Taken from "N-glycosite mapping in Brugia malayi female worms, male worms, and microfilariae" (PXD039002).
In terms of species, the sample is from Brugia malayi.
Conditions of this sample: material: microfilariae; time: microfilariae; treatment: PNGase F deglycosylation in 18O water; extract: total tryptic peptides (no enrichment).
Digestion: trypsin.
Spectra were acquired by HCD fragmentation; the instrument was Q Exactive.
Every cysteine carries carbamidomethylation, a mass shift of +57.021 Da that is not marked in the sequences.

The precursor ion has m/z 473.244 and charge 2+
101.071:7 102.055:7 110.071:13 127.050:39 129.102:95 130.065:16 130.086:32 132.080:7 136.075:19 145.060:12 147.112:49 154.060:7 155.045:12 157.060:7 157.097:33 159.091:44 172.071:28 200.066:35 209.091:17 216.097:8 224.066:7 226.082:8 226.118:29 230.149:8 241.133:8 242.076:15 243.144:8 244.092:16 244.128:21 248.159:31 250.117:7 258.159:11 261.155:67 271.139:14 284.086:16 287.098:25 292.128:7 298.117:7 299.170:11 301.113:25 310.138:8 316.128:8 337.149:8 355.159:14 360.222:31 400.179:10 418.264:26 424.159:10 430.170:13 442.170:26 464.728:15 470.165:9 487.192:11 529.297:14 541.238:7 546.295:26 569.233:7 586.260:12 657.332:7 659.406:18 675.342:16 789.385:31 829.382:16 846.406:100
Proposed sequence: VGNEWVNK (confidence 99%)
Assigned peaks:
846.406  y7
129.102  a2
261.155  y2
147.112  y1
159.091  imm(W)
157.097  b2
130.086  y1-NH3
360.222  y3
789.385  y6
172.071  int GN
301.113  int GNE
244.128  y2-NH3
675.342  y5
829.382  y7-NH3
244.092  int NE
464.728  parent-NH3++
271.139  b3
430.170  int NEW
586.260  b5
487.192  int GNEW
400.179  b4
243.144  a3
216.097  int NE-CO
316.128  int EW
226.082  int NE-H2O
657.332  y5-H2O
569.233  b5-NH3
298.117  int EW-H2O
102.055  imm(E)